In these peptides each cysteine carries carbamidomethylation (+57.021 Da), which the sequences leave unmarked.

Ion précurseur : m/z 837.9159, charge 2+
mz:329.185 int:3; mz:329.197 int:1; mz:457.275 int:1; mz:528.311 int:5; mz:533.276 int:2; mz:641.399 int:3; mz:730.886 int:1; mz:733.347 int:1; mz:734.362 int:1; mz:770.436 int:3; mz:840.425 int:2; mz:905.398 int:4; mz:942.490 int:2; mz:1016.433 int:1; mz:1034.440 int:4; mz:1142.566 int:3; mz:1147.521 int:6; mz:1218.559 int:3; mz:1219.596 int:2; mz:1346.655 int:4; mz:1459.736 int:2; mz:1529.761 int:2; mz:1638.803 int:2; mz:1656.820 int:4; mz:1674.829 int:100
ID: GSALKALEGDAEWEAK [confident, 99%]
PTMs: none; Mass error: -5.3 ppm; Backbone bonds with an ion: 8 of 15; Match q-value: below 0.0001; From protein: Elongation factor Tu (tufA, P0A6N3); Protein's organism: Escherichia coli; Neutral mass: 1673.817 Da
Assignments: 329.185: b4+, 457.275: b5+, 528.311: b6+, 533.276: y4+, 641.399: b7+, 733.347: y6+, 770.436: b8+, 905.398: y8+, 942.490: b10+, 1016.433: y9-H2O+, 1034.440: y9+, 1142.566: b12+, 1147.521: y10+, 1218.559: y11+, 1346.655: y12+, 1459.736: y13+, 1674.829: precursor+

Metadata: Species listed for the study: Saccharomyces cerevisiae and Escherichia coli str. K-12 substr. W3110. Conditions of this sample: extract: newly synthesised protein eluate (amino acid-blocked streptavidin beads). The protease used was trypsin. The peptides were measured on Bruker Daltonics timsTOF series.